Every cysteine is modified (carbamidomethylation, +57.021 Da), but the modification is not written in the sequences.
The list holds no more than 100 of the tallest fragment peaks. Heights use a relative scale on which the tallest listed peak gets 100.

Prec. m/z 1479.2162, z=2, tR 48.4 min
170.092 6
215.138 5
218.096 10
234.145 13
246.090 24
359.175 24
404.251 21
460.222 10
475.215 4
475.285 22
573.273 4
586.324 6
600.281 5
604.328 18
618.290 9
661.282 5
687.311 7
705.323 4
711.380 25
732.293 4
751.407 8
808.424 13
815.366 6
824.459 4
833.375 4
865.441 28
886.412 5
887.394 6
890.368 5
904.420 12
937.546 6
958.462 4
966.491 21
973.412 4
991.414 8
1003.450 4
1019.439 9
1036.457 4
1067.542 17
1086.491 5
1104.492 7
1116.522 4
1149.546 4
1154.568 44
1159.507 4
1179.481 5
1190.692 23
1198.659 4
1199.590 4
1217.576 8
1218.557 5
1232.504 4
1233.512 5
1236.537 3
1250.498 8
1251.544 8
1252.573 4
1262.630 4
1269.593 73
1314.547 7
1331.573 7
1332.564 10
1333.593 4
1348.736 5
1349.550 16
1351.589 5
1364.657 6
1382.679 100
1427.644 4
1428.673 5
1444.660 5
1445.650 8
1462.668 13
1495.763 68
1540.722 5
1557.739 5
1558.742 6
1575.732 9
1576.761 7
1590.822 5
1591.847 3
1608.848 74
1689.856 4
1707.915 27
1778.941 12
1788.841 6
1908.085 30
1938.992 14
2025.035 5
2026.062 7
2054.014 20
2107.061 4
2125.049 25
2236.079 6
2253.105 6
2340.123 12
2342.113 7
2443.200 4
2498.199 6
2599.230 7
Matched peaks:
y2 +SK 234.145
y4 +GI 404.251
y5 +A 475.285
y6 +E 604.328
y7 +F 751.407
y8 +G 808.424
y9 +G 865.441
y10 +T 966.491
y11 +T 1067.542
y12 +S 1154.568
y13 +D 1269.593
y14 +I 1382.679
y15 +I 1495.763
y16 +L 1608.848
y17 +V 1707.915
y18 +A 1778.941
y19 +C 1938.992
y20 +D 2054.014
y21 +A 2125.049
y22 +Q 2253.105
y23 +S 2340.123
y25 +GT 2498.199
y26 +T 2599.230
b2 +NM 246.090
b3 +I 359.175
b4 +T 460.222
b6 +GT 618.290
b7 +S 705.323
b8 +Q 833.375
b9 +A 904.420
b10 +D 1019.439
b11 +C 1179.481
b12 +A 1250.498
b14 +VL 1462.668
b15 +I 1575.732
y6-18 586.324
y13-17 1252.573
y14-18 1364.657
y16-18 1590.822
y21-18 2107.061
y22-17 2236.079
b6-18 600.281
b7-18 687.311
b8-18 815.366
b9-18 886.412
b9-17 887.394
b12-18 1232.504
b13-18 1331.573
b13-17 1332.564
b14-18 1444.660
b14-17 1445.650
b15-18 1557.739
b15-17 1558.742
a2 218.096
int(IT) 215.138
b12-18+i 1233.512
Potential peptides: {"NMITGTSQADCAVLIIDSTTGGFEAGISK": "very high, 99%"}
Modified residues: only the fixed ones; Error: +0.7 ppm; Cleavages seen: 24 of 28

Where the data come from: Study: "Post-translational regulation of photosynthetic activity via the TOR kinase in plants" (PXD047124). The specimen is from Nicotiana benthamiana. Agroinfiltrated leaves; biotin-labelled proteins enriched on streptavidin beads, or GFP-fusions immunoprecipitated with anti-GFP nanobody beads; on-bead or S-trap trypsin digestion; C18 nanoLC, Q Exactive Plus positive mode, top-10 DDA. Sample details: material: leaf; treatment: vehicle (DMSO). Enzyme used for proteolysis: trypsin. Fragmentation was done with HCD.